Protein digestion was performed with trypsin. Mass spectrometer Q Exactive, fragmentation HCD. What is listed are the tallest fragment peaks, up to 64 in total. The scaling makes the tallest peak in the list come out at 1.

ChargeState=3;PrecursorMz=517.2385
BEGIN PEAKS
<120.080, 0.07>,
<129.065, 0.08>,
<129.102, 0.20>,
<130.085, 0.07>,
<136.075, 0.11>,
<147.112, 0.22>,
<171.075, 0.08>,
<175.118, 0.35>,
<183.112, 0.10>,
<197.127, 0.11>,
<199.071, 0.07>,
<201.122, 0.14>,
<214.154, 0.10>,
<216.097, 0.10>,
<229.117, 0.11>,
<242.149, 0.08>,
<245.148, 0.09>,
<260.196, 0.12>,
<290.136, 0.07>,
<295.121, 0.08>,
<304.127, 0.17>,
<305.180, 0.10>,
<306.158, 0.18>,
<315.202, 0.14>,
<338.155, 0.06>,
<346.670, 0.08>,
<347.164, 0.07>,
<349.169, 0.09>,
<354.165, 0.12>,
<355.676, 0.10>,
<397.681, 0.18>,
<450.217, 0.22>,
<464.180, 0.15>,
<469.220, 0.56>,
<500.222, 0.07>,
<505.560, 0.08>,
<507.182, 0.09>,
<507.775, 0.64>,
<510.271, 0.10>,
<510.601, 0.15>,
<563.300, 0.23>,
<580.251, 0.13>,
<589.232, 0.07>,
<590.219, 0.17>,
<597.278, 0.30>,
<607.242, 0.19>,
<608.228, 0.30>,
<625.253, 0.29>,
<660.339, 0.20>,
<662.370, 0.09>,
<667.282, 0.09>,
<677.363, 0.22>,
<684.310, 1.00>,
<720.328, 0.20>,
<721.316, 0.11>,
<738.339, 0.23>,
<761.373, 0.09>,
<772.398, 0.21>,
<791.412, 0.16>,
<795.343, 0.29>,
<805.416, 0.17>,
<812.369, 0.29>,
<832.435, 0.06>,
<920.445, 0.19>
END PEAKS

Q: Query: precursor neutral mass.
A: By the relation M = (m/z − 1.00728) × 3, M is 1548.694 Da.

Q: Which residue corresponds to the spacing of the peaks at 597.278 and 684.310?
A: With a residue mass of 87.032, serine (S) matches the gap of 87.032.

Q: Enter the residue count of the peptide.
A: Length: 12 residues.

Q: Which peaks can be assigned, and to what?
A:
175.118  y1
306.158  y2
469.220  y3
597.278  y4
684.310  y5
812.369  y6
625.253  b5
738.339  b6
580.251  y4-NH3
667.282  y5-NH3
795.343  y6-NH3
397.681  y6-H2O 2+
507.182  b4-NH3
607.242  b5-H2O
608.228  b5-NH3
304.127  b5-H2O 2+
720.328  b6-H2O
721.316  b6-NH3
214.154  internal LQ-CO
216.097  internal QS
242.149  internal LQ
136.075  imm. Y

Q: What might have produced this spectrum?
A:
1) QEHETLQSQYMR, probability 99%

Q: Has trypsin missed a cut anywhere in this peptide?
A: No, none.

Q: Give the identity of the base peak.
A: The m/z 684.310 peak is y5, meaning the last 5 residues (SQYMR), charge 1+.